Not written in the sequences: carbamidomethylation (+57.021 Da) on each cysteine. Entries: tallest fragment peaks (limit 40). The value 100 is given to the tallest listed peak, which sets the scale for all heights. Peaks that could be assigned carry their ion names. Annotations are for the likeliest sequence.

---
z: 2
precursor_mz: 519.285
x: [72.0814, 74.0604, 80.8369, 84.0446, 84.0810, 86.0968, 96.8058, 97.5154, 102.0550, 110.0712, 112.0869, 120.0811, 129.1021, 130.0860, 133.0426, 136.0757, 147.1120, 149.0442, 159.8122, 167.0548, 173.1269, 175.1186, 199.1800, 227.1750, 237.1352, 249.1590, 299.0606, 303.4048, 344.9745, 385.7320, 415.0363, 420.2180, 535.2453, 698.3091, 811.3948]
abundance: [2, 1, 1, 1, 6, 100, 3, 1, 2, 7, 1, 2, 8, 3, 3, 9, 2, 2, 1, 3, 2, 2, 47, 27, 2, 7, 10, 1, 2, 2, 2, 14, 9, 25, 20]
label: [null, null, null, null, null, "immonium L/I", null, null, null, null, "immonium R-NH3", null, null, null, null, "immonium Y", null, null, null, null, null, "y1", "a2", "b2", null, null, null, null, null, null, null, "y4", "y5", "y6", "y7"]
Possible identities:
- LLIYDASSR, 99%
Mods: none | Molecular formula: C46H76N12O15 | Calculated monoisotopic mass: 1036.5553 Da | Intensity explained: 77% | Bond coverage: 5 of 8 | Protein match: Immunoglobulin kappa variable 3D-20 (IGKV3D-20, A0A0C4DH25) | Precursor neutral mass: 1036.555 Da | Residues the ladder does not order: A6-S8

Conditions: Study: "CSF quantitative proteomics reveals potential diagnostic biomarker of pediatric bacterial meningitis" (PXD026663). This one is from Homo sapiens. Proteolysis was carried out with trypsin. Instrument | Q Exactive. The peak lists were processed by MaxQuant, which moves fragments of known charge to their 1+ m/z.